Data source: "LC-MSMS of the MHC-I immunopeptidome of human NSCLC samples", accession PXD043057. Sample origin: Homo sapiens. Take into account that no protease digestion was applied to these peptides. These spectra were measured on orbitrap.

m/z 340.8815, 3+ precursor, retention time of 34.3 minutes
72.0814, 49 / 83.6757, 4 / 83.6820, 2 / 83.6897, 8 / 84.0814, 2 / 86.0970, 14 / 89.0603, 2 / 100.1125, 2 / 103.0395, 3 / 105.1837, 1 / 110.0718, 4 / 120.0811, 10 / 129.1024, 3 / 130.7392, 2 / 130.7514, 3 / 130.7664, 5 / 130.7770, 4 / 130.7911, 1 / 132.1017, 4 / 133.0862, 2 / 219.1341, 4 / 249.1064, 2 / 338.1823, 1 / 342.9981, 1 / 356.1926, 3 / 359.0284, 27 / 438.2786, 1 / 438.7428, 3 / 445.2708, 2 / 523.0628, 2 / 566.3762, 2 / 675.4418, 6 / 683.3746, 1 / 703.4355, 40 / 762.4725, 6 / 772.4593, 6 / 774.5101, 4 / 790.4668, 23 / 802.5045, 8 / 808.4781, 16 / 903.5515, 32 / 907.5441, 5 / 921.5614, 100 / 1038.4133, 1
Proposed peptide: VPRAKIHSL
Confidence: 95%
Not ruled out: none close
PTMs: none
Molecular formula: C46H81N15O11
Calculated mass: 1019.6240 Da
Precursor error: -1.3 ppm
Explained intensity: 64%
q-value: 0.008
From protein: Cytochrome c oxidase subunit 8A, mitochondrial (COX8A, P10176)
Position in protein: 21-29
Observed mass: 1019.623 Da
Peak annotations: y1 at 132.1017 | y2 at 219.1341 | y3 at 356.1926 | y8 at 921.5614 | b7 at 802.5045 | b8++ at 445.2708 | y3-H2O at 338.1823 | y8-H2O at 903.5515 | a7 at 774.5101 | int(PRAKI) at 566.3762 | int(PRAKIH) at 703.4355 | imm(V) at 72.0814 | imm(K-NH3) at 84.0814 | imm(L/I) at 86.0970 | imm(H) at 110.0718